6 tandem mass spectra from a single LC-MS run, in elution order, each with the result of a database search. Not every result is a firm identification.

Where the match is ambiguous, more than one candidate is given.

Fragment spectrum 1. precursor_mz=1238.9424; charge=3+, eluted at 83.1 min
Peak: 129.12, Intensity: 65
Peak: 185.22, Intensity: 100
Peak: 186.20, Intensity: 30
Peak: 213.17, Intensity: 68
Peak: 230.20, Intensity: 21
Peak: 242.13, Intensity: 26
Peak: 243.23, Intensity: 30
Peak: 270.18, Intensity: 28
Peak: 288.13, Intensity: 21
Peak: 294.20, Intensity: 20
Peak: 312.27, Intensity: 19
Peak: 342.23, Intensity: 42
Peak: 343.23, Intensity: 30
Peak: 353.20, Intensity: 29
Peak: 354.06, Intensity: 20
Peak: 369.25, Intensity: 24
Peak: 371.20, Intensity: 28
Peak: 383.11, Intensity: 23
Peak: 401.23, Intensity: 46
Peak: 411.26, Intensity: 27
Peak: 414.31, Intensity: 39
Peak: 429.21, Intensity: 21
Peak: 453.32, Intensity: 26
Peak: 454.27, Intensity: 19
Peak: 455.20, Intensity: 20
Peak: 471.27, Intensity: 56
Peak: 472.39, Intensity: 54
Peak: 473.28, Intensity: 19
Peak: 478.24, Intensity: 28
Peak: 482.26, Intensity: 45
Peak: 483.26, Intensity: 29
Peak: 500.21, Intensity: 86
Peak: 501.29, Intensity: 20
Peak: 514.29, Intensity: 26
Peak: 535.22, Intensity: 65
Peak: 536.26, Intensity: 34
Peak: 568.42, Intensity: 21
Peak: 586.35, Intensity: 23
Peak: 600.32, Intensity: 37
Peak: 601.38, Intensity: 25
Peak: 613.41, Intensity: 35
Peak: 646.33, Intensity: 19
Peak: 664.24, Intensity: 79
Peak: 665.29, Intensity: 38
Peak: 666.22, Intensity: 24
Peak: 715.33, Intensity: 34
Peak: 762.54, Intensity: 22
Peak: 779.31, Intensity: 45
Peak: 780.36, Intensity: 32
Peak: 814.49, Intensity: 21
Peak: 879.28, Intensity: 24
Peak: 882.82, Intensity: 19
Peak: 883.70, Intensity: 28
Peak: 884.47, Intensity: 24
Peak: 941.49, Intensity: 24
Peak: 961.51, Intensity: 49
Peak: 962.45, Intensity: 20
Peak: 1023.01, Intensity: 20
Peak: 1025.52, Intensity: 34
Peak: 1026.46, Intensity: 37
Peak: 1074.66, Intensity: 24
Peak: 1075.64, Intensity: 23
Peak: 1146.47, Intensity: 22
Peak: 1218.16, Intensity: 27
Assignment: VLESAIANAEHNDGADIDDLKVTK[Carbamidomethyl]IFVDEGPSM[Oxidation]K
ID confidence: very low
Runners-up: VLESAIANAEHNDGADIDDLK[Carbamidomethyl]VTKIFVDEGPSM[Oxidation]K (very low)
Same sequence; the site is what is uncertain.
Fragment matches under the best match: 185.22: a2; 500.21: b5; 664.24: y6; 213.17: b2; 535.22: y5; 129.12: y1-H2O; 482.26: b5-H2O; 779.31: y7; 342.23: b3; 665.29: y6+i; 613.41: b6; 1025.52: y9; 478.24: y4; 411.26: b4-H2O; 1146.47: b22(2+); 762.54: y13(2+); 568.42: b11(2+); 429.21: b4; 294.20: y2; 501.29: b5+i; 646.33: y6-H2O

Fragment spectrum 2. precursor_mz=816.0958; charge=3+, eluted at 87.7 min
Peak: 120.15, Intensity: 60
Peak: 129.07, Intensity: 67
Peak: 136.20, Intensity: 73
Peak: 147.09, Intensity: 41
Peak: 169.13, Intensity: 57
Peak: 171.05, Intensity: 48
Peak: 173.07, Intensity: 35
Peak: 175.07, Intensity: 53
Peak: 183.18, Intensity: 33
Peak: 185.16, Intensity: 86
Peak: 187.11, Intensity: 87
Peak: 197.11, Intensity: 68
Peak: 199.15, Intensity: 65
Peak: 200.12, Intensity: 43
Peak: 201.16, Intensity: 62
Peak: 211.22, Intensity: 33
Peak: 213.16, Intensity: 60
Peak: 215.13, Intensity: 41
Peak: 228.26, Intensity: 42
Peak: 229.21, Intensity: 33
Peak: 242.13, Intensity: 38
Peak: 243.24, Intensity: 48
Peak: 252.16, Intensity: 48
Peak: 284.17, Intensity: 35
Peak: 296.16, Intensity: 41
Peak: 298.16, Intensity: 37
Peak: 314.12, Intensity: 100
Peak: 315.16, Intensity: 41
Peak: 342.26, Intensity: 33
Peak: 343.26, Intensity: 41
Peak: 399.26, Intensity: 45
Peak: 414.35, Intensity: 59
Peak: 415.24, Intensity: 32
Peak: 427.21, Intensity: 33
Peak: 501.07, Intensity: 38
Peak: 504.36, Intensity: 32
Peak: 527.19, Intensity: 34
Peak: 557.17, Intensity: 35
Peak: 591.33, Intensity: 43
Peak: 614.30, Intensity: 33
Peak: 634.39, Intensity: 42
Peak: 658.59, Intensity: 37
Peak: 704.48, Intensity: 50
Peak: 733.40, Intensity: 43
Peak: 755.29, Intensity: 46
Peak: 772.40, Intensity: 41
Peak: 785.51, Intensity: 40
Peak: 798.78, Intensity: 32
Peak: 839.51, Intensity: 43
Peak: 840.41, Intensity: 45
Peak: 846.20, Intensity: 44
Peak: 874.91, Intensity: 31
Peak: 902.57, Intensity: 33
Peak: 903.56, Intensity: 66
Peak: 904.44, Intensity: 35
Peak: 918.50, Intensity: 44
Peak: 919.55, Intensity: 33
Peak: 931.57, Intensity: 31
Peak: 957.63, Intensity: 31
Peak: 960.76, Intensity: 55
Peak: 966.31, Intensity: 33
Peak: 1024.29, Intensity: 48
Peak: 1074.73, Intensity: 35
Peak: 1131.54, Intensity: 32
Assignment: KSGVTQIDGNVLIDTSIFASHDK at M+1
ID confidence: low
Fragment matches: 120.15: immonium F; 704.48: y6; 1024.29: b20(2+); 399.26: y3; 147.09: y1; 557.17: y5

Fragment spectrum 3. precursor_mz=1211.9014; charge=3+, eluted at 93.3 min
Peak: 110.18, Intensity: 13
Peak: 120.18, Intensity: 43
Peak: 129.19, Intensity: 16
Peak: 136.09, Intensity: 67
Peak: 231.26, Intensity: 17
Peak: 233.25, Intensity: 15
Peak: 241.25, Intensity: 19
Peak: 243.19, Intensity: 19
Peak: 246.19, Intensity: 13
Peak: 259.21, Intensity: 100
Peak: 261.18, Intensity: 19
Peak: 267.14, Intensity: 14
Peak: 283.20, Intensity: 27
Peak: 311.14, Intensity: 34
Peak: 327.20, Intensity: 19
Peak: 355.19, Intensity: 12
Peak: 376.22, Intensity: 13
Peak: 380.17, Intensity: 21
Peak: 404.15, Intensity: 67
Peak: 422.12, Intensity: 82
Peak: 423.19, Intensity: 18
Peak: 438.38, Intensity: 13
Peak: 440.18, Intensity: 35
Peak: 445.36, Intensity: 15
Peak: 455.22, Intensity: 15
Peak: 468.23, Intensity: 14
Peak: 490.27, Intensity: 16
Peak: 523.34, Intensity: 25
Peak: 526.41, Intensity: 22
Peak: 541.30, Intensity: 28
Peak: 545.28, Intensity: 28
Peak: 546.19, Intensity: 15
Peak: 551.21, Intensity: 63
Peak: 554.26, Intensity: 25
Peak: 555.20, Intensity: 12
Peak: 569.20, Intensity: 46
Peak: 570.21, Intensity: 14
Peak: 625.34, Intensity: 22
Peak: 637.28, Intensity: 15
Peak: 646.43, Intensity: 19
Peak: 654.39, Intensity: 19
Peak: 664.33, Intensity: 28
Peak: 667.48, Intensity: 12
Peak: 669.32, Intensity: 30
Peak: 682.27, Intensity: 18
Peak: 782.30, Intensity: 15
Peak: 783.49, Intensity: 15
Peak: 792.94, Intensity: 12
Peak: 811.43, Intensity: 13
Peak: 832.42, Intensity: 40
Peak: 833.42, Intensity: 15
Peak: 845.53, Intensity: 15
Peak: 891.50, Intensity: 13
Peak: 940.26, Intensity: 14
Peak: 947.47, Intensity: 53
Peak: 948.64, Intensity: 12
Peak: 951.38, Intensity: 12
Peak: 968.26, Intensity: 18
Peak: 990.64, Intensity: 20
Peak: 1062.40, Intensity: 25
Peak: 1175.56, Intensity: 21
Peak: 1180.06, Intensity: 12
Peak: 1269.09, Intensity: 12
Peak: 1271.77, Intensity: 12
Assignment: EEYFIEGTQPTQQAVHEVGTTIIDN[Deamidated]GETHELF
ID confidence: fairly high
Fragment matches: 259.21: b2; 422.12: b3; 136.09: immonium Y; 404.15: b3-H2O; 551.21: b4-H2O; 947.47: y8; 569.20: b4; 120.18: immonium F; 832.42: y7; 541.30: a4; 545.28: y4; 664.33: b5-H2O; 1062.40: y9; 1175.56: y10; 261.18: y2-H2O; 646.43: y5; 682.27: b5; 423.19: b3+i; 833.42: y7+i; 570.21: b4+i; 110.18: immonium H; 811.43: b6; 948.64: y8+i; 951.38: b8-H2O; 1269.09: y23(2+)

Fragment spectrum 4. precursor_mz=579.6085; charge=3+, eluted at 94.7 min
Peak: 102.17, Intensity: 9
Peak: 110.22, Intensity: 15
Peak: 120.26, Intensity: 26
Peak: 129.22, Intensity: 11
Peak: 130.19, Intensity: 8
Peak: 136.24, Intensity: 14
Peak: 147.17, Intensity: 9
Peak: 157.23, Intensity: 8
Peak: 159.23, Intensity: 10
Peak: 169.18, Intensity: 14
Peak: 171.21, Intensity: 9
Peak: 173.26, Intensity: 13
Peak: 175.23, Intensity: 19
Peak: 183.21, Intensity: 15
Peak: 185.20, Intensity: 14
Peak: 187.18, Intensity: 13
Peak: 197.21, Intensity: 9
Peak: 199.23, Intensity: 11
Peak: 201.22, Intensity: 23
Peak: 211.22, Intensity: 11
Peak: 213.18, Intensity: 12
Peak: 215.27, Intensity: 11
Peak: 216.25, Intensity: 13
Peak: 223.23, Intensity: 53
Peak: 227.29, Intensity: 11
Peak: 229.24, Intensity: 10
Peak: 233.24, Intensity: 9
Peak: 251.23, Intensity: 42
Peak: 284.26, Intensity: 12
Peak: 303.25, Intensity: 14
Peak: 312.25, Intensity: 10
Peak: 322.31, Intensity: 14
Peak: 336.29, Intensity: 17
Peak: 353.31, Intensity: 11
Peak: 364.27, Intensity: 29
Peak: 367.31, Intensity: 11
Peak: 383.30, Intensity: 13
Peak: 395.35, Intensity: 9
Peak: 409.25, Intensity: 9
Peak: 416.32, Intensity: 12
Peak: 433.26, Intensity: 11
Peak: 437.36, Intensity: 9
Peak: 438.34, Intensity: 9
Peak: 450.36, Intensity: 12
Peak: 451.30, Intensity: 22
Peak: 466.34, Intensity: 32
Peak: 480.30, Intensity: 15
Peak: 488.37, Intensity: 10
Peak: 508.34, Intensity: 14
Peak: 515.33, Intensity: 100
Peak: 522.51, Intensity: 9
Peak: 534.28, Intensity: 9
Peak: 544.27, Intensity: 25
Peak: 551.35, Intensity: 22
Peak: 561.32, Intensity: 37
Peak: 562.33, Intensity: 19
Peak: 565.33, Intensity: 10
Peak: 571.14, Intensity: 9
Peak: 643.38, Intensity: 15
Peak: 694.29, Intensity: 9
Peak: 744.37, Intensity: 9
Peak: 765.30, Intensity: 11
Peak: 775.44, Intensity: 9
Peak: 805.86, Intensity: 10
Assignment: [Delta:H(2)C(2)]-EFIQVAEEAEQDFR
ID confidence: low
Fragment matches: 120.26: immonium F; 544.27: b4; 175.23: y1; 643.38: b5; 303.25: b2; 322.31: y2; 416.32: b3; 565.33: y4; 522.51: b9(2+); 437.36: y3; 157.23: y1-H2O

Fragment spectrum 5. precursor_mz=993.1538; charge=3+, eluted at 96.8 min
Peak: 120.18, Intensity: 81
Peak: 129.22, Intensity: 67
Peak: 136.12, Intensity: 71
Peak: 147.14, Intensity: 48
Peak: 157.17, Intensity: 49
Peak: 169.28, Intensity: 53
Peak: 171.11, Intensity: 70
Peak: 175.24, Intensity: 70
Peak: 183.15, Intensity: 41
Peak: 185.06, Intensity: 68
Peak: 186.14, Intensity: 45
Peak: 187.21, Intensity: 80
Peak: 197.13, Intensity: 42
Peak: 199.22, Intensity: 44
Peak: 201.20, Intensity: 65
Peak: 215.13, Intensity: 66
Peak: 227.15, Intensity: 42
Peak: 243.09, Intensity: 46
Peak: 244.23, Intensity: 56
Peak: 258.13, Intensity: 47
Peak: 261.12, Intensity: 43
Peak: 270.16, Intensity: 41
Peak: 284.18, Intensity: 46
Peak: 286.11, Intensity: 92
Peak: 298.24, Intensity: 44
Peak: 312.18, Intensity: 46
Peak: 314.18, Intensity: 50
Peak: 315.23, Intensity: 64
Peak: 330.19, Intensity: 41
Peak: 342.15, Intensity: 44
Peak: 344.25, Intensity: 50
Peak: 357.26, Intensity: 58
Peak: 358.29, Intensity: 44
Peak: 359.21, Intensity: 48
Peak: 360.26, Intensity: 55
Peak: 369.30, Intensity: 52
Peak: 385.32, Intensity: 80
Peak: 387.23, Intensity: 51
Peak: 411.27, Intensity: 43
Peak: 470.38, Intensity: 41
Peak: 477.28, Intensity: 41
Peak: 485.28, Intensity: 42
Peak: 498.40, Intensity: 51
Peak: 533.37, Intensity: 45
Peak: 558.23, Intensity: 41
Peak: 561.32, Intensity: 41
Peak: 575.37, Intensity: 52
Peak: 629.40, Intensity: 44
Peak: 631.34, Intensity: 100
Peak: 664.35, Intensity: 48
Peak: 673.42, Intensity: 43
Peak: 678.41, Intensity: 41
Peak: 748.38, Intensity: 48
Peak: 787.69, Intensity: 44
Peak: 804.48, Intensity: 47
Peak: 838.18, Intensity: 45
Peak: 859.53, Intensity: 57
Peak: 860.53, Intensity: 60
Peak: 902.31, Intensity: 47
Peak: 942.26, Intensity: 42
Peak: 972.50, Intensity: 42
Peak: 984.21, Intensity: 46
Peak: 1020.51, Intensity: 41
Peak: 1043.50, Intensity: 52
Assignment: IAMIAELANASGIAGM[Oxidation]C[Carbamidomethyl]GGQALDLAAEGQR at M+2
ID confidence: medium
Fragment matches: 631.34: y6; 175.24: y1; 185.06: b2; 859.53: y8; 360.26: y3; 1043.50: y10; 157.17: a2 or y1-H2O; 629.40: b6; 972.50: y9

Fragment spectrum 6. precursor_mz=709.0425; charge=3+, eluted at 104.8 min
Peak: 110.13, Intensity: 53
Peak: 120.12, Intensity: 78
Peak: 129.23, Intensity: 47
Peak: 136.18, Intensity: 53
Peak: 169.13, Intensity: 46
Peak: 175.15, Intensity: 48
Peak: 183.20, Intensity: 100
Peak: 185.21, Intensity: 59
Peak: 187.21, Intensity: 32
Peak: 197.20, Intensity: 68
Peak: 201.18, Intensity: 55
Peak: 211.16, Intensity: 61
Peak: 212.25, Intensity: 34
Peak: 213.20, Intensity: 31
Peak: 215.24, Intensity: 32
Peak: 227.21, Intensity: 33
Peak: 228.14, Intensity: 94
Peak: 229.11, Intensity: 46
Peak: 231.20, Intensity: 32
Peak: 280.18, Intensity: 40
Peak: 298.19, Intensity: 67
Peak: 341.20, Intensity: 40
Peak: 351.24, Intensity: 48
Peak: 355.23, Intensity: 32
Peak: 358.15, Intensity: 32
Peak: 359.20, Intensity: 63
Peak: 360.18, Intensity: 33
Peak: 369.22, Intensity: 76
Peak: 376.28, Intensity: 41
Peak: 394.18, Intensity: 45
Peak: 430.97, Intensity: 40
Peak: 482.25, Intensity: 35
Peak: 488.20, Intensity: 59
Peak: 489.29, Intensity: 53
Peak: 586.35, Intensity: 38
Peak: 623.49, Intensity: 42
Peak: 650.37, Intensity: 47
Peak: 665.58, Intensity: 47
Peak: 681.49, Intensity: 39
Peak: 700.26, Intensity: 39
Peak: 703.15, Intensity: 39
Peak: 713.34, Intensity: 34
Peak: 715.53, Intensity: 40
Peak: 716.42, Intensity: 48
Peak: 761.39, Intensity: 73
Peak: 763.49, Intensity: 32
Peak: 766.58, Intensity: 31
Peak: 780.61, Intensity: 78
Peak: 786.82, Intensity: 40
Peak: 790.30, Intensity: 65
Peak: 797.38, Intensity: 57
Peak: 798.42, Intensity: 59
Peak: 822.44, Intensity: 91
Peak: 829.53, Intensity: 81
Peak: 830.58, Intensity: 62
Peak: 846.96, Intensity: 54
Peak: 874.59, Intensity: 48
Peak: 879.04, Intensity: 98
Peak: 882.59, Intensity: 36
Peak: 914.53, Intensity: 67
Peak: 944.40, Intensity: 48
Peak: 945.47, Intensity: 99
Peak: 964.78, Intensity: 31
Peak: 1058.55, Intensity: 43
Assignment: [Delta:H(2)C(2)]-LGTALAM[Oxidation]AVDHEIGMVSLVR
ID confidence: low
Fragment matches: 879.04: y16(2+); 822.44: y15(2+); 369.22: b4; 761.39: y7; 197.20: b2; 298.19: b3; 914.53: y17(2+); 110.13: immonium H; 874.59: y8; 175.15: y1; 169.13: a2; 786.82: y14(2+); 703.15: precursor-H2O(3+); 700.26: b7; 482.25: b5; 713.34: y13(2+)

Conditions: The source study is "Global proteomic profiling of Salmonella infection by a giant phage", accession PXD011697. This one is from Salmonella phage SPN3US. The sample: material: cells; medium: M9CA medium with glucose. The enzyme used for digestion was trypsin. Spectrometer: Orbitrap Fusion Lumos. Expect fragment mass errors of up to 0.5 m/z.